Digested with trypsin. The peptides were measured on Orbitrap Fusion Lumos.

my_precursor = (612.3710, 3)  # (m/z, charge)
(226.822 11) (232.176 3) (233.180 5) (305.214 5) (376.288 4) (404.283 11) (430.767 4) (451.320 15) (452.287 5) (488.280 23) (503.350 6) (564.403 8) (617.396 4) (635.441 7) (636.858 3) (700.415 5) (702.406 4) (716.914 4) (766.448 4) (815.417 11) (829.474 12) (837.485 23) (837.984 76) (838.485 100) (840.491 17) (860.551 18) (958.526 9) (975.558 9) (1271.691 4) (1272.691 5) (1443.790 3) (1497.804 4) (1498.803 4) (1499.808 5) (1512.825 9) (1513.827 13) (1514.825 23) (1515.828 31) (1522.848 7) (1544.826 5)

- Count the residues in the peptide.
  Peptide length = 11 residues.

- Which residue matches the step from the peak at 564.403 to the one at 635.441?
  A gap of 71.038 fits alanine (A), residue mass 71.037.

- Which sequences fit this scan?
  [+304.2071]-VVNSRDPQALK[+304.2071] - 0.99

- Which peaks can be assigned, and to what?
  488.280 (b6++), 860.551 (y5+), 451.320 (y1+), 404.283 (b1+), 975.558 (b6+), 958.526 (b6-NH3+), 564.403 (y2+), 635.441 (y3+), 503.350 (b2+), 305.214 (cleaved tag), 1272.691 (b9+ isotope), 430.767 (b5++), 617.396 (b3+), 376.288 (a1+), 1271.691 (b9+)